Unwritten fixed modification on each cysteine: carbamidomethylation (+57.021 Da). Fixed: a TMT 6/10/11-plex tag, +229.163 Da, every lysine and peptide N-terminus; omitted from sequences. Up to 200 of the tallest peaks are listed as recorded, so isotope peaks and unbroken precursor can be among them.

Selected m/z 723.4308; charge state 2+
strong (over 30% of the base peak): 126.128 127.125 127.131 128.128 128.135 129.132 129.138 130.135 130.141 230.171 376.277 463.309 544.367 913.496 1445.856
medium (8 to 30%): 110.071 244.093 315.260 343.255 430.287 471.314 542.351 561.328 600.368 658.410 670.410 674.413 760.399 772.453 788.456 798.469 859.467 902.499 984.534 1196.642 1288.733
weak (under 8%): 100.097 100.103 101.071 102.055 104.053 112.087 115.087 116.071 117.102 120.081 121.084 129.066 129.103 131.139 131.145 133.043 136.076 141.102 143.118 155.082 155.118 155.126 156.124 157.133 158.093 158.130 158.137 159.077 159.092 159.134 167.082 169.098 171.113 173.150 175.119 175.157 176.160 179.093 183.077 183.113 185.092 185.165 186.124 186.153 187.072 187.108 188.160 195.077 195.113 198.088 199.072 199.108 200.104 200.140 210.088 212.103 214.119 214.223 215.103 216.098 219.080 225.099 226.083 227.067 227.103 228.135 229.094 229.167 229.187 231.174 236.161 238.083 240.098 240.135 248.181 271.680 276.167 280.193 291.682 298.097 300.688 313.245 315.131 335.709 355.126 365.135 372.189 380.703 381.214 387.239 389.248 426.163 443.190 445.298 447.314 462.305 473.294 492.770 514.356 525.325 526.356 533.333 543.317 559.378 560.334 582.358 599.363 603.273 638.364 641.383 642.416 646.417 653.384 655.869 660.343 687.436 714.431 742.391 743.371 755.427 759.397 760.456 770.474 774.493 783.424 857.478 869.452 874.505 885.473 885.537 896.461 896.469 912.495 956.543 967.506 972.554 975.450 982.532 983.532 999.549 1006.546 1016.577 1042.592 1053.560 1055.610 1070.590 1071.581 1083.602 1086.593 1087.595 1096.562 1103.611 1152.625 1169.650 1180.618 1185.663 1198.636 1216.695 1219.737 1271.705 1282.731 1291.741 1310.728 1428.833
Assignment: ISMINNPAK
Confidence in the match: 0.99
Modifications: only the fixed ones
Elemental formula: C58[13C]8H114N14[15N]2O17S
Theoretical neutral mass: 1444.8478 Da
Matched intensity: 63%
Bonds covered: 8 of 8
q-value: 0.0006
Taxon: Homo sapiens
Measured neutral mass: 1444.847 Da
Stretches of unproven order: none
Identified fragments:
| m/z | ion |
|---|---|
| 104.053 | immonium M |
| 126.128 | reporter ion |
| 127.125 | reporter ion |
| 127.131 | reporter ion |
| 128.128 | reporter ion |
| 128.135 | reporter ion |
| 129.132 | reporter ion |
| 129.138 | reporter ion |
| 130.135 | reporter ion |
| 130.141 | reporter ion |
| 131.139 | reporter ion |
| 131.145 | reporter ion |
| 230.171 | intact tag |
| 231.174 | intact tag 13C |
| 315.260 | a1 |
| 343.255 | b1 |
| 376.277 | y1 |
| 430.287 | b2 |
| 447.314 | y2 |
| 526.356 | y3-H2O |
| 533.333 | a3 |
| 543.317 | b3-H2O |
| 544.367 | y3 |
| 561.328 | b3 |
| 641.383 | y4-NH3 |
| 646.417 | a4 |
| 658.410 | y4 |
| 674.413 | b4 |
| 714.431 | precursor-H2O(2+) |
| 755.427 | y5-NH3 |
| 760.456 | a5 |
| 772.453 | y5 |
| 788.456 | b5 |
| 874.505 | a6 |
| 885.473 | b6-NH3 |
| 885.537 | y6 |
| 902.499 | b6 |
| 982.532 | b7-NH3 |
| 999.549 | b7 |
| 1016.577 | y7 |
| 1042.592 | a8 |
| 1053.560 | b8-NH3 |
| 1070.590 | b8 |
| 1086.593 | y8-NH3 |
| 1087.595 | y8-NH3 13C |
| 1103.611 | y8 |
| 1445.856 | precursor |

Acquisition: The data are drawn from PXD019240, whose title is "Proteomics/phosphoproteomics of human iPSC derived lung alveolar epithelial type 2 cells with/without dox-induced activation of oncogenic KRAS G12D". The material is from Homo sapiens. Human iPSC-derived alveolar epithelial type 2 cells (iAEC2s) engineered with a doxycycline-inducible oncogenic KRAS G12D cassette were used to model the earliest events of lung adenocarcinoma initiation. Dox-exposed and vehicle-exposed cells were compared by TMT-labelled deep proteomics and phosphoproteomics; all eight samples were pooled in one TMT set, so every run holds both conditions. Conditions of this sample: strain: iPSC line with NKX2-1 GFP and SFTPC tdTomato reporters; material: iPSC-derived alveolar epithelial type 2 cells; genotype: doxycycline-inducible KRAS G12D in AAVS1; extract: whole proteome; tmt mix: doxycycline vs vehicle. Protein digestion was performed with trypsin. Instrument used: Q Exactive HF-X. These are deconvoluted peaks, so an ion of higher charge, the precursor included, can appear at its 1+ m/z.